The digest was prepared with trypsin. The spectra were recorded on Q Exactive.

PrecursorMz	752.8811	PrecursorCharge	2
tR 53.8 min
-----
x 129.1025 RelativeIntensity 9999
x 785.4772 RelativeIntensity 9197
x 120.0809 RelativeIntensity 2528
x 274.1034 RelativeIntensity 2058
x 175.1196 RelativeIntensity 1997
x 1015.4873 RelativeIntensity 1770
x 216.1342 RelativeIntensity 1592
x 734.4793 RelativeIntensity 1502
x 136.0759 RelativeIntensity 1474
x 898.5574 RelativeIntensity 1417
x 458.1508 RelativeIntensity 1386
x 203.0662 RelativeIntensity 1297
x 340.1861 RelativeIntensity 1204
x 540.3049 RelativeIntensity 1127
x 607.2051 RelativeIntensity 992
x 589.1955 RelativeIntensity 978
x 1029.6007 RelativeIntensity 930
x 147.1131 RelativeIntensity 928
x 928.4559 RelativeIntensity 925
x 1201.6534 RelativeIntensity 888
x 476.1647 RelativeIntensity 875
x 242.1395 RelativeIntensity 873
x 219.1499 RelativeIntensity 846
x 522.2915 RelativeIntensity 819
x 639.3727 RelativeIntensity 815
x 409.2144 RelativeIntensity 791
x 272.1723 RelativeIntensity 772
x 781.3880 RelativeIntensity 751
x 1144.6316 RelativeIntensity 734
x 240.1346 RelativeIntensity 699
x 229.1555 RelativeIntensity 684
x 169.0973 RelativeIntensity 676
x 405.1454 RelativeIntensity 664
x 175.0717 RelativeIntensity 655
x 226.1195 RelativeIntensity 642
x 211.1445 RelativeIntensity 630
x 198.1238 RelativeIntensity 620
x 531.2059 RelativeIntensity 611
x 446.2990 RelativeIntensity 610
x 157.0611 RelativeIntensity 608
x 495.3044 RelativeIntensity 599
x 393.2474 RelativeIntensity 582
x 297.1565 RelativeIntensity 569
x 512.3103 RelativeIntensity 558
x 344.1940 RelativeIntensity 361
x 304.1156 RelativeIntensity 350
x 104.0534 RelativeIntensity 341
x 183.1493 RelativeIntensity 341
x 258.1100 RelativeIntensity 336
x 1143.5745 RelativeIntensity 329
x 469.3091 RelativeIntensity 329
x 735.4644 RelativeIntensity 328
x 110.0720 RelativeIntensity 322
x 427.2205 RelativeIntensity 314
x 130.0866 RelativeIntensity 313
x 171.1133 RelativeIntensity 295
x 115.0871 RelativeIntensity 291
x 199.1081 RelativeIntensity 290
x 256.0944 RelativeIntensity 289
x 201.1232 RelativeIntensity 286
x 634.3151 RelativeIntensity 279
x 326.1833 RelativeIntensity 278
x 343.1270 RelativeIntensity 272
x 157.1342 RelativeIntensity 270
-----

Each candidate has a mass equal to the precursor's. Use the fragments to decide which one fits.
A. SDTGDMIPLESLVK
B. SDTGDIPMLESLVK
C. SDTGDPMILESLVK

(A)
Matched fragment ions of the b and y series: 12 for A, 8 for B and 8 for C.

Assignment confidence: 99%
Fragment matches: 104.0534 -> imm(M); 129.1025 -> y1-H2O; 130.0866 -> y1-NH3; 147.1131 -> y1; 175.0717 -> a2; 203.0662 -> b2; 229.1555 -> y2-NH3; 256.0944 -> int. DTG-H2O; 274.1034 -> int. DTG; 304.1156 -> b3; 340.1861 -> int. PLE; 343.1270 -> b4-H2O; 393.2474 -> y7++; 405.1454 -> int. TGDM; 427.2205 -> int. PLES; 446.2990 -> y4; 458.1508 -> b5-H2O; 476.1647 -> b5; 540.3049 -> int. PLESL; 589.1955 -> b6-H2O; 607.2051 -> b6; 639.3727 -> int. PLESLV; 785.4772 -> y7; 898.5574 -> y8; 1029.6007 -> y9; 1144.6316 -> y10; 1201.6534 -> y11